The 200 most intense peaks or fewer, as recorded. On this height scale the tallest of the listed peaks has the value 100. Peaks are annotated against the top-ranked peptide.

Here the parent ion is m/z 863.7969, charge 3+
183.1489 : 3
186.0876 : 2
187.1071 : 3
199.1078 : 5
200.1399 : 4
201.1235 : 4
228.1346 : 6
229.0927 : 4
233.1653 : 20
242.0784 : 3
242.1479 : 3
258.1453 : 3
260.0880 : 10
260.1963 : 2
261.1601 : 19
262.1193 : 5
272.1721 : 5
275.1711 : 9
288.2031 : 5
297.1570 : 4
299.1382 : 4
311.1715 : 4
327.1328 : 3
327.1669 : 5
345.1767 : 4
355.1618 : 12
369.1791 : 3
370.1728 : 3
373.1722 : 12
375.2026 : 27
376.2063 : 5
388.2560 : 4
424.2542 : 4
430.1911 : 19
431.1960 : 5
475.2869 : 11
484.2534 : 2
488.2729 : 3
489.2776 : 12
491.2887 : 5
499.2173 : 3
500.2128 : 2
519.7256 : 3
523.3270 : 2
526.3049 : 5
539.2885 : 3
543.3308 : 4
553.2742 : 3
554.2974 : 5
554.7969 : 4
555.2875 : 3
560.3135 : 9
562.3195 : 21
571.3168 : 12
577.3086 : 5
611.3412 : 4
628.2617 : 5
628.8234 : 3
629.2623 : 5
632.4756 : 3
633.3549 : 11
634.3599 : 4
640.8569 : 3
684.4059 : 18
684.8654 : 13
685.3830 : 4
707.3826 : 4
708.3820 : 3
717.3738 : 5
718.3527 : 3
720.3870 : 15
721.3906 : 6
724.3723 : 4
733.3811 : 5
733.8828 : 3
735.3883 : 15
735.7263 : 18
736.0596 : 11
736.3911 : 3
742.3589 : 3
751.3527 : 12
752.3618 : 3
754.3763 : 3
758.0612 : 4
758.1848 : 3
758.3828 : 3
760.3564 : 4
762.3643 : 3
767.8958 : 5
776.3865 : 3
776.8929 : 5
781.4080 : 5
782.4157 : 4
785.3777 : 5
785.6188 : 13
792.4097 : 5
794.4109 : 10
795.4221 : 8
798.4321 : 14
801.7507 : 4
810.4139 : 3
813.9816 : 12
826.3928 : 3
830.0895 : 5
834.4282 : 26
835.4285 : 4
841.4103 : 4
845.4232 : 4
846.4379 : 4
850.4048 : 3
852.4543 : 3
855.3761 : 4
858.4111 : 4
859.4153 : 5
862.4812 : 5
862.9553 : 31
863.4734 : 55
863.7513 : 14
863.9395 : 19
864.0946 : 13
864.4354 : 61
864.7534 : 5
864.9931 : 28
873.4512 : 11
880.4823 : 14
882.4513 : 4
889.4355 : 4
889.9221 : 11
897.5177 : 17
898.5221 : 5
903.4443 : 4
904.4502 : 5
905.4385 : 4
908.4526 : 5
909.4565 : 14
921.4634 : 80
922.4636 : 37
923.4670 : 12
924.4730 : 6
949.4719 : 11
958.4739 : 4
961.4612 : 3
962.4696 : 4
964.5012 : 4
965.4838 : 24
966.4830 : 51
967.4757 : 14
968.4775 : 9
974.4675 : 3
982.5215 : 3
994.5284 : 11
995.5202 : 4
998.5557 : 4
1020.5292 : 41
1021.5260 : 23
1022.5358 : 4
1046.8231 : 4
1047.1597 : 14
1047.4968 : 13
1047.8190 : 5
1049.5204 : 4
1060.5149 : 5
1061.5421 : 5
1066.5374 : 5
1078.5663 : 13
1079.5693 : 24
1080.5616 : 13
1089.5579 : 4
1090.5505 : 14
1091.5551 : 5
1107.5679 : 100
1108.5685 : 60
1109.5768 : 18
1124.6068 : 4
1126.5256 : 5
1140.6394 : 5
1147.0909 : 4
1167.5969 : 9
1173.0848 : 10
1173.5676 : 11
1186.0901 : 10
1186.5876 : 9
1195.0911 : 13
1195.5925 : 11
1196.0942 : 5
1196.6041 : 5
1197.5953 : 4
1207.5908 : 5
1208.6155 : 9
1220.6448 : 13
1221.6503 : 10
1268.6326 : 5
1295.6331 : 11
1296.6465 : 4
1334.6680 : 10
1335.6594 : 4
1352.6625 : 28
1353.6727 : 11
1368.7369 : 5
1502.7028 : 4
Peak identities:
1107.57	y11
921.46	y9
1108.57	y11 M+1
1020.53	y10
922.46	y9 M+1
375.20	b3
834.43	y8
1021.53	y10 M+1
562.32	y5
233.17	a2
261.16	b2
684.41	b6
1109.58	y11 M+2
897.52	b8
720.39	y7
1220.64	y12
923.47	y9 M+2
633.35	y6
475.29	y4
1221.65	y12 M+1
275.17	y2
721.39	y7 M+1
228.13	internal-LN
924.47	y9 M+3
262.12	internal-FN
898.52	b8 M+1
1368.74	b13
376.21	b3 M+1
554.30	b5-NH3
1140.64	b11
904.45	y9-H2O M+1
835.43	y8 M+1
1022.54	y10 M+2
1089.56	y11-H2O
200.14	internal-LN-CO
201.12	internal-VT
424.25	internal-NPVL
903.44	y9-H2O
229.09	internal-NN
846.44	y17^2+
311.17	internal-NPV
634.36	y6 M+1
388.26	y3
258.15	y2-NH3
187.11	internal-SV
242.15	internal-LQ
186.09	internal-AN
523.33	internal-PVLNV
Candidate: IFNPVLNVTAANNLSVSNSASSLQK at M+1
Confidence: 0.90
Elemental formula: C112H186N32O38 | Monoisotopic mass: 2587.3606 Da | Share of listed intensity explained: 36% | Cleavages seen: 16 of 24 | Protein match: Zinc finger protein 518A (ZNF518A, Q6AHZ1) | Protein positions: 1147-1171 | Neutral mass: 2588.369 Da (M+1 peak) | Residues the ladder does not order: I1-F2, P4-L6, N7-V8, T9-A11, Q24-K25

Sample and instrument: Sample from Homo sapiens. Proteins were proteolysed with trypsin. The experiment used HCD for fragmentation.